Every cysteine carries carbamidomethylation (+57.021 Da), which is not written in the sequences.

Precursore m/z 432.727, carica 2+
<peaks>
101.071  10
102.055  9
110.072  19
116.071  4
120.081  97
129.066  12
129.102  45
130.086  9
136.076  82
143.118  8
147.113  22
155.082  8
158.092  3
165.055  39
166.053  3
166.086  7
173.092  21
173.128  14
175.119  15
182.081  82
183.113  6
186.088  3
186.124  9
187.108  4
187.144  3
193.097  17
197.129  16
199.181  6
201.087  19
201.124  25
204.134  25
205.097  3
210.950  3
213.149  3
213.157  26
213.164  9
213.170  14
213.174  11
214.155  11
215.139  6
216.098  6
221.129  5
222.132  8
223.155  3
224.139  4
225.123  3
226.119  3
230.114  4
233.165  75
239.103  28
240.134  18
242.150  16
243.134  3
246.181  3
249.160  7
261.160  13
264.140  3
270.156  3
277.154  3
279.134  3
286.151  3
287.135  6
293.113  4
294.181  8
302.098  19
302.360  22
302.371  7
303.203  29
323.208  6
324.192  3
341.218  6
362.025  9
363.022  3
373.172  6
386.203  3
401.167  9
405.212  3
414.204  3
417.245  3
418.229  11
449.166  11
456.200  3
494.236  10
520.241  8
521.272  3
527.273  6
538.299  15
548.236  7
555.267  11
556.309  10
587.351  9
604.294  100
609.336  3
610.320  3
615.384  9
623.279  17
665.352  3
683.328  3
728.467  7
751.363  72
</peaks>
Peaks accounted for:
| m/z | ion |
|---|---|
| 147.113 | y1 +K |
| 204.134 | y2 +G |
| 303.203 | y3 +V |
| 418.229 | y4 +D |
| 604.294 | y6 +GE |
| 751.363 | y7 +F |
| 261.160 | b2 +IF |
| 129.102 | y1-H2O |
| 130.086 | y1-NH3 |
| 186.124 | y2-H2O |
| 187.108 | y2-NH3 |
| 233.165 | a2 |
| 302.098 | int(GED) |
| 401.167 | int(GEDV) |
| 449.166 | int(FGED) |
| 102.055 | E immonium |
| 120.081 | F immonium |
Possible peptides:
#1 IFGEDVGK (secure, 99%)
Modifications: none; Molecular formula: C39H61N9O13; Bonds covered: 6 of 7; Neutral mass: 863.439 Da; Specificity: one end was not made by the enzyme

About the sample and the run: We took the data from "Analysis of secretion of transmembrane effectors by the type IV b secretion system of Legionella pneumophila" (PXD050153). Sample species: Legionella pneumophila. Proteins were cut into peptides with trypsin. Spectra were recorded on Q Exactive using HCD fragmentation.